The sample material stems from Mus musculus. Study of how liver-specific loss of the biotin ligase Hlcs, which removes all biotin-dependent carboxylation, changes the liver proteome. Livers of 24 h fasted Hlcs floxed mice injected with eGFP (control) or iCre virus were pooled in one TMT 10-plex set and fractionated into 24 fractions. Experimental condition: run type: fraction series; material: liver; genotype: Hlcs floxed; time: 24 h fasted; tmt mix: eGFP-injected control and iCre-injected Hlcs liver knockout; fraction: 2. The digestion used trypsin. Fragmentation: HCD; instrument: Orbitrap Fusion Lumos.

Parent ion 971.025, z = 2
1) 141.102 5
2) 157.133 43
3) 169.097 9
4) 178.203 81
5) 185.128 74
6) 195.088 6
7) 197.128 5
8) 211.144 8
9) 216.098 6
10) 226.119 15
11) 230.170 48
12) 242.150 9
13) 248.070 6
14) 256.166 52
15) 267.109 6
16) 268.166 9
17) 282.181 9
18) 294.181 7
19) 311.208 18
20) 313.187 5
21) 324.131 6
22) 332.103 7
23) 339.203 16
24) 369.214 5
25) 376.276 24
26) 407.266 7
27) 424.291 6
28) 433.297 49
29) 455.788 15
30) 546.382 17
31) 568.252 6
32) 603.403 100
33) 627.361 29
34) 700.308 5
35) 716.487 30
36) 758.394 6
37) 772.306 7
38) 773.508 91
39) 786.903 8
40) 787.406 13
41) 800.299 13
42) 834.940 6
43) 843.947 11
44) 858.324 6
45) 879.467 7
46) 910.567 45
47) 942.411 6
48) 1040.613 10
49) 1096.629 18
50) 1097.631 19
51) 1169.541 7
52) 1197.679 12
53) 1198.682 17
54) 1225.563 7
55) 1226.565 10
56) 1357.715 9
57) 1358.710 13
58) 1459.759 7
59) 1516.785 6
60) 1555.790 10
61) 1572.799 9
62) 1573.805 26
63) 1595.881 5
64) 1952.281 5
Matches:
* ALALGGTC(cam)TGEHGIGLGK(tmt), 0.99
PTMs: carbamidomethylation on C8 and a TMT 6/10/11-plex tag on K18; Chemical formula: C80[13C]4H142N23[15N]O26S; Share of listed intensity explained: 65%; Bonds covered: 14 of 17; Source protein: Probable D-lactate dehydrogenase, mitochondrial (Ldhd, Q7TNG8); Species: Mus musculus; Neutral mass: 1940.035 Da; Order not shown by the fragments: A1-L2, G6-T7, G10-E11
Assignments:
1) 141.102 5 "unassigned"
2) 157.133 43 "a2+"
3) 169.097 9 "unassigned"
4) 178.203 81 "unassigned"
5) 185.128 74 "b2+"
6) 195.088 6 "internal HG"
7) 197.128 5 "unassigned"
8) 211.144 8 "unassigned"
9) 216.098 6 "internal GGT"
10) 226.119 15 "unassigned"
11) 230.170 48 "cleaved tag"
12) 242.150 9 "internal ALG"
13) 248.070 6 "unassigned"
14) 256.166 52 "b3+"
15) 267.109 6 "internal EH"
16) 268.166 9 "unassigned"
17) 282.181 9 "unassigned"
18) 294.181 7 "unassigned"
19) 311.208 18 "unassigned"
20) 313.187 5 "unassigned"
21) 324.131 6 "internal GEH"
22) 332.103 7 "unassigned"
23) 339.203 16 "unassigned"
24) 369.214 5 "unassigned"
25) 376.276 24 "y1+"
26) 407.266 7 "unassigned"
27) 424.291 6 "unassigned"
28) 433.297 49 "y2+"
29) 455.788 15 "unassigned"
30) 546.382 17 "y3+"
31) 568.252 6 "unassigned"
32) 603.403 100 "y4+"
33) 627.361 29 "unassigned"
34) 700.308 5 "unassigned"
35) 716.487 30 "y5+"
36) 758.394 6 "y13++"
37) 772.306 7 "unassigned"
38) 773.508 91 "y6+"
39) 786.903 8 "y14++"
40) 787.406 13 "y14++ iso1"
41) 800.299 13 "unassigned"
42) 834.940 6 "y15-NH3++"
43) 843.947 11 "unassigned"
44) 858.324 6 "unassigned"
45) 879.467 7 "unassigned"
46) 910.567 45 "y7+"
47) 942.411 6 "unassigned"
48) 1040.613 10 "unassigned"
49) 1096.629 18 "y9+"
50) 1097.631 19 "y9+ iso1"
51) 1169.541 7 "unassigned"
52) 1197.679 12 "y10+"
53) 1198.682 17 "y10+ iso1"
54) 1225.563 7 "b13+"
55) 1226.565 10 "b13+ iso1"
56) 1357.715 9 "y11+"
57) 1358.710 13 "y11+ iso1"
58) 1459.759 7 "unassigned"
59) 1516.785 6 "unassigned"
60) 1555.790 10 "unassigned"
61) 1572.799 9 "y14+"
62) 1573.805 26 "unassigned"
63) 1595.881 5 "unassigned"
64) 1952.281 5 "unassigned"